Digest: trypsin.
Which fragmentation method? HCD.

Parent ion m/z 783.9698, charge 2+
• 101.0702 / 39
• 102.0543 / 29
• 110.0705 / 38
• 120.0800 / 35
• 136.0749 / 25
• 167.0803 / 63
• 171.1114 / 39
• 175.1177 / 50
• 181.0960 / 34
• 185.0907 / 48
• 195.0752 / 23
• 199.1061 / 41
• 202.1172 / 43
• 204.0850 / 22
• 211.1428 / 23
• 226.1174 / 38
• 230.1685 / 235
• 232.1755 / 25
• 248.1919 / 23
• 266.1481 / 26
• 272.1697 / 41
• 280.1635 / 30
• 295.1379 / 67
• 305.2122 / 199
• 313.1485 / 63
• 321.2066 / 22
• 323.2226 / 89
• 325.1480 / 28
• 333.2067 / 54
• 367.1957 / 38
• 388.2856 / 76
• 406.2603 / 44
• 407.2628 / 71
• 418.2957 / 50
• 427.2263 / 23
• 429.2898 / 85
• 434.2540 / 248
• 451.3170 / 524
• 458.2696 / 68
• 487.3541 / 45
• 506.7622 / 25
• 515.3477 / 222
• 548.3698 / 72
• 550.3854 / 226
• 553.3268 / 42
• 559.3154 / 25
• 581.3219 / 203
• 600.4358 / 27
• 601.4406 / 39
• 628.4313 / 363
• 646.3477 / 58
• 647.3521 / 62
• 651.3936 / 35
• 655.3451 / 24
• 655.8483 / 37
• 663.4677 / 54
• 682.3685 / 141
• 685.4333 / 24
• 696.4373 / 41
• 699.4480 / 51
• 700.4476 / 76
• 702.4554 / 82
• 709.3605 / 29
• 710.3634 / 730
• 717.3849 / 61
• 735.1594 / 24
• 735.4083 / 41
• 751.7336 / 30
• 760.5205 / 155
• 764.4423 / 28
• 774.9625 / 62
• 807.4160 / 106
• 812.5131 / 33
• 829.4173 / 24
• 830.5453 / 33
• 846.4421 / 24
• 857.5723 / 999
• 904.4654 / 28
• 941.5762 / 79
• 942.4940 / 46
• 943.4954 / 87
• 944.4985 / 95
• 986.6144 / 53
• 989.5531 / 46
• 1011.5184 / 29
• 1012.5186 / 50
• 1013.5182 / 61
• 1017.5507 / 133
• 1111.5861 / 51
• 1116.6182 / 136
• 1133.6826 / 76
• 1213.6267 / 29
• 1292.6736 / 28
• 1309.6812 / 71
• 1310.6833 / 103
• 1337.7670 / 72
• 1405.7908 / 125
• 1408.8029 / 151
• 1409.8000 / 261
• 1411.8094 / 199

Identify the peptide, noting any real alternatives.
[+304.2071]-EFEPPIVK[+304.2071], very strong

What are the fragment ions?
102.05 is E immonium | 120.08 is F immonium | 211.14 is PI internal | 305.21 is tag ion | 406.26 is a1 | 407.26 is PPIV internal | 429.29 is y5++ | 434.25 is b1 | 451.32 is y1 | 550.39 is y2 | 553.33 is a2 | 581.32 is b2 | 663.47 is y3 | 682.37 is a3 | 710.36 is b3 | 760.52 is y4 | 774.96 is precursor-H2O++ | 807.42 is b4 | 857.57 is y5 | 904.47 is b5 | 986.61 is y6 | 989.55 is a6 | 1017.55 is b6 | 1116.62 is b7 | 1133.68 is y7

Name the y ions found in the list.
y1, y2, y3, y4, y5, y6 and y7.

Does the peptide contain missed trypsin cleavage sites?
Zero missed sites.

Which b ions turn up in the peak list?
b1, b2, b3, b4, b5, b6 and b7.

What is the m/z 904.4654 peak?
m/z 904.4654 is labelled b5, which refers to the first 5 residues (EFEPP), charge 1+.